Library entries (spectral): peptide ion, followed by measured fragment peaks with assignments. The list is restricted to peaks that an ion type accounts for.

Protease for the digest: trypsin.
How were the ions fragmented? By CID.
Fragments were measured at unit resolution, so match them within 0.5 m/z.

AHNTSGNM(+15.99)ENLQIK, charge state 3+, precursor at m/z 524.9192
(260.26; 143) [y2];
(388.37; 178) [y3];
(415.18; 214) [b8 2+];
(446.47; 253) [y7 2+];
(479.97; 437) [b9 2+];
(501.37; 204) [y4];
(503.72; 422) [y8 2+];
(593.53; 297) [b11 2+];
(615.38; 280) [y5];
(616.44; 137) [y5 13C];
(657.37; 234) [b12 2+];
(714.13; 999) [b13 2+];
(744.45; 342) [y6]
Reliability: firm, 99%